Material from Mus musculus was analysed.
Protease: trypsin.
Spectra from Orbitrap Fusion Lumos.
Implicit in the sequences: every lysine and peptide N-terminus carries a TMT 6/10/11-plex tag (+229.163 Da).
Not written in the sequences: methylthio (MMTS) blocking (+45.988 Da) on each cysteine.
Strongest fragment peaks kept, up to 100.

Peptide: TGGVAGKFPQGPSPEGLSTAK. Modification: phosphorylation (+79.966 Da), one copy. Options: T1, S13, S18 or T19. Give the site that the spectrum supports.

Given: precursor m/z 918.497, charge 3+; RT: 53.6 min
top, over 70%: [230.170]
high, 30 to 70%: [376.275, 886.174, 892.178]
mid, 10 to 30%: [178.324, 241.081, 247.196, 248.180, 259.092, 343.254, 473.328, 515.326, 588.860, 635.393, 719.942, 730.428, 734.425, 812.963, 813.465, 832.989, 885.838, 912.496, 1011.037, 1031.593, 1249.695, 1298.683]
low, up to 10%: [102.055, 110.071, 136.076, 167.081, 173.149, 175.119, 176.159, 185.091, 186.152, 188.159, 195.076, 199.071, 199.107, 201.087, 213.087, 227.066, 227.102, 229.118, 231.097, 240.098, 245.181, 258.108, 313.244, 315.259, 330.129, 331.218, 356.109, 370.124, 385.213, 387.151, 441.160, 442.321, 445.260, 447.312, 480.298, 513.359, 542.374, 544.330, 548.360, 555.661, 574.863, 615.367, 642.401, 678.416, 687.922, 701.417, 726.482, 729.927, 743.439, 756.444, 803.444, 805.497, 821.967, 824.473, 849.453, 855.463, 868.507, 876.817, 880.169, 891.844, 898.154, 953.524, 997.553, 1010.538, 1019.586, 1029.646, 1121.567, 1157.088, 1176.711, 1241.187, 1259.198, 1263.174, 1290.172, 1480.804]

S13 bears the modification, and the peptide is TGGVAGKFPQGPS[Phospho]PEGLSTAK. S13 accounts for y4 at 635.393, y6 at 805.497 and y8 at 1031.593, which S18 cannot do. Ion evidence (y4 at 635.393, y6 at 805.497 and y8 at 1031.593) fits S13, not T19. On the basis of b7^2 at 515.326, b8^2 at 588.860 and b8 at 1176.711, the site that fits is S13, not T1.

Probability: 99%
Annotated peaks: 230.170 (intact tag); 376.275 (y1); 1031.593 (y8); 813.465 (b13-98^2 iso1); 885.838 (parent-98^3); 812.963 (b13-98^2); 588.860 (b8^2); 515.326 (b7^2); 635.393 (y4); 912.496 (parent-18^3); 1176.711 (b8); 805.497 (y6); 102.055 (Imm-E); 701.417 (b10^2); 544.330 (b4); 447.312 (y2); 331.218 (b1); 1029.646 (b7); 548.360 (y3); 615.367 (b5); 729.927 (b11^2); 445.260 (b3)